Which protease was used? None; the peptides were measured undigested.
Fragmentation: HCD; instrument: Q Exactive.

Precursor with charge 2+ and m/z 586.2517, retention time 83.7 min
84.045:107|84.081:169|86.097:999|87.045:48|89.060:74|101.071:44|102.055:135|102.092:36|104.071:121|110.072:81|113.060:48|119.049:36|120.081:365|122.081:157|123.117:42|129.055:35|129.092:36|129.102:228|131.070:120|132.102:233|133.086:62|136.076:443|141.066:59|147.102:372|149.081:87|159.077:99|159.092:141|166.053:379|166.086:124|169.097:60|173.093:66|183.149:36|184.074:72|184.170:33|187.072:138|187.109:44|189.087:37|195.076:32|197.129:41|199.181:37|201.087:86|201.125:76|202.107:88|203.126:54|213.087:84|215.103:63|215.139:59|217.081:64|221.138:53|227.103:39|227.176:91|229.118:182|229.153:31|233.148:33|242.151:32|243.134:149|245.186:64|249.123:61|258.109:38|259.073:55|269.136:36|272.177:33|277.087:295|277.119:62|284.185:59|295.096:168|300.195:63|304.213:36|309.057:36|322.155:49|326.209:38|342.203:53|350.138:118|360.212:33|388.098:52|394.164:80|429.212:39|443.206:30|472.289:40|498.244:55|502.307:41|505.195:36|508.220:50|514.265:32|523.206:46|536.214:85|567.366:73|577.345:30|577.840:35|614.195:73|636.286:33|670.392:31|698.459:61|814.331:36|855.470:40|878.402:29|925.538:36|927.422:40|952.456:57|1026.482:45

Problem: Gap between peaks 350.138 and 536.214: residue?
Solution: A difference of 186.076 is observed; it matches tryptophan (W), residue mass 186.079.

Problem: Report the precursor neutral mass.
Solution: The neutral mass is 1170.489 Da, from (m/z − 1.00728) × 2.

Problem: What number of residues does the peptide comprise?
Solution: It contains 9 residues.

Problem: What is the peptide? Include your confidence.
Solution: GEYWIEVEM[Oxidation], probability 99%

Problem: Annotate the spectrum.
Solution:
Imm-E-H2O 84.045
Imm-L/I 86.097
Imm-E 102.055
Imm-Y 136.076
a2 159.077
Imm-W 159.092
y1 166.053
b2 187.072
y2-H2O 277.087
y2 295.096
internal IEV 342.203
b3 350.138
y3 394.164
internal WIE 429.212
y4-H2O 505.195
a4 508.220
y4 523.206
b4 536.214
y5 636.286

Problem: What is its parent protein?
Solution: DNA replication licensing factor MCM5 (MCM5, P33992), residues 66 to 74.